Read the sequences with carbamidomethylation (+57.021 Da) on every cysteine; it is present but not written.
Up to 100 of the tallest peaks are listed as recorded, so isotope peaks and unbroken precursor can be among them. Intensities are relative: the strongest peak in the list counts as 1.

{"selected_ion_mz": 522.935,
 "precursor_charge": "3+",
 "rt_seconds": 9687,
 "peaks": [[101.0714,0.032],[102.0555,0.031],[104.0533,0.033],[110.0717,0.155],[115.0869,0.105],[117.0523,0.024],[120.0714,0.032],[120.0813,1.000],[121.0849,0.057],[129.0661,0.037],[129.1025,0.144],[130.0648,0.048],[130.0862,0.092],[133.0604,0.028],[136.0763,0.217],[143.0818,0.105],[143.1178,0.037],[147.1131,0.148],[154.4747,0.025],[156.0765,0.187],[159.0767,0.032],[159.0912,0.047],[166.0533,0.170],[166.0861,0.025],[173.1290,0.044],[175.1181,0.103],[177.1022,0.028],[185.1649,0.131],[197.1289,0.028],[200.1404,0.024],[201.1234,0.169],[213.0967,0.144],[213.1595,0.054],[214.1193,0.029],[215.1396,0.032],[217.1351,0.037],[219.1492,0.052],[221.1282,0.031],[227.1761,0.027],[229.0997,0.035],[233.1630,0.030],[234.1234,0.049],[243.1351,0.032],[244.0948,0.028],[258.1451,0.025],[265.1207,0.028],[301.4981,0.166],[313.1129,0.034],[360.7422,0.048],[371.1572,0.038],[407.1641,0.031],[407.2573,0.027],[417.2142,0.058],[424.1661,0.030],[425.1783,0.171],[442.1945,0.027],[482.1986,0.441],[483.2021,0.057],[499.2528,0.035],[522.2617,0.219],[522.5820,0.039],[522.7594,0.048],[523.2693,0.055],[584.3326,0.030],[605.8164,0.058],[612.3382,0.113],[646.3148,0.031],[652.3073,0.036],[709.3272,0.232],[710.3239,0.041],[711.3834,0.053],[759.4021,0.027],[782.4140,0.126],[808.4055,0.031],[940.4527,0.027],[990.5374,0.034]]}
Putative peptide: AAGGIELFVGGIGPDGH
Probability: 99%
Share of listed intensity explained: 49%
Neutral mass: 1565.783 Da
Specificity: one end was not made by the enzyme
Fragment ions:
internal AG-CO: 101.0714
Imm-E: 102.0555
Imm-H: 110.0717
a2: 115.0869
Imm-F: 120.0813
Imm-F M+1: 121.0849
internal AG: 129.0661
b2: 143.0818
y1: 156.0765
y2: 213.0967
internal VGG: 214.1193
internal IE-CO: 215.1396
internal IE: 243.1351
y4-H2O: 407.1641
y4: 425.1783
y5: 482.1986
y5 M+1: 483.2021
b6: 499.2528
b7: 612.3382
y7: 652.3073
y8: 709.3272
b8: 759.4021
y9: 808.4055

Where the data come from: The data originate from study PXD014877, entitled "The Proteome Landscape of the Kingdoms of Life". The sample: organism: Gallus gallus; fraction: high-pH fraction 7. Protease: trypsin. For these measurements the instrument was Q Exactive and fragmentation was done by HCD.